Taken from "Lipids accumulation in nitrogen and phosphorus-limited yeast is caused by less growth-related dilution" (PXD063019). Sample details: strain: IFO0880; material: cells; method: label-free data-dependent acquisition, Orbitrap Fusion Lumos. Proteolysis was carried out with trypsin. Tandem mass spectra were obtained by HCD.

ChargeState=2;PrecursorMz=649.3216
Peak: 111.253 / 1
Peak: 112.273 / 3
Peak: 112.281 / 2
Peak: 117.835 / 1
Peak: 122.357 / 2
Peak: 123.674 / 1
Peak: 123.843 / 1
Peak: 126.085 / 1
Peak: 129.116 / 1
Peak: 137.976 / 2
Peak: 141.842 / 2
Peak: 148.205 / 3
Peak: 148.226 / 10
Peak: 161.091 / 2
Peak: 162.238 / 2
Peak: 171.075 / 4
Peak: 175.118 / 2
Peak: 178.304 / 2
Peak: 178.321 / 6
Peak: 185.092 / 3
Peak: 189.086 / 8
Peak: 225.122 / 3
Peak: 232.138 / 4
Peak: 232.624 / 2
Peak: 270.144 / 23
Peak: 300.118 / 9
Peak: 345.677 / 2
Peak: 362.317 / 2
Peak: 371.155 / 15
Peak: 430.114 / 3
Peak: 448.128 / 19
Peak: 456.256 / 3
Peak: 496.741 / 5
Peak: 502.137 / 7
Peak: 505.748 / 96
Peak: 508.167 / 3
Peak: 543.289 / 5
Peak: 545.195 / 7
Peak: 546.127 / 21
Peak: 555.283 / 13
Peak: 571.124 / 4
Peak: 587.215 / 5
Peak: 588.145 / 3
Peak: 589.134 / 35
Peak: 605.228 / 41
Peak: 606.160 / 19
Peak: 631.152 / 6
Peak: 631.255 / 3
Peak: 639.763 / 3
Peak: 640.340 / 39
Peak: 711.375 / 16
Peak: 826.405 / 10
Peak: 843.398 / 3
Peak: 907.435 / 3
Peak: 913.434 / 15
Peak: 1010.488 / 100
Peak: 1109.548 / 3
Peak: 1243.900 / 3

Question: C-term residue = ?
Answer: Arginine [R].

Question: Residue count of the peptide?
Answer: Residue count: 13.

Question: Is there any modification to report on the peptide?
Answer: No.

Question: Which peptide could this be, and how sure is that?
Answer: TSVPSDAPSPSPR 99%

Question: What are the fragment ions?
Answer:
  175.12 y1
  456.26 y4
  543.29 y5
  640.34 y6
  711.38 y7
  826.41 y8
  913.43 y9
  1010.49 y10
  505.75 y10^2+
  1109.55 y11
  555.28 y11^2+
  189.09 b2
  496.74 y10-H2O^2+
  171.08 b2-H2O
  270.14 b3-H2O
  161.09 a2
  185.09 int(PS)
  300.12 int(PSD)
  371.16 int(PSDA)

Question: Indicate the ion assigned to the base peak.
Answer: m/z 1010.488 is identified as y10, representing the last 10 residues (PSDAPSPSPR), charge 1+.

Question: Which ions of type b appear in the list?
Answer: b2.

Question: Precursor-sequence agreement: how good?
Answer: Against the calculated m/z of 649.3228, the error is -1.8 ppm.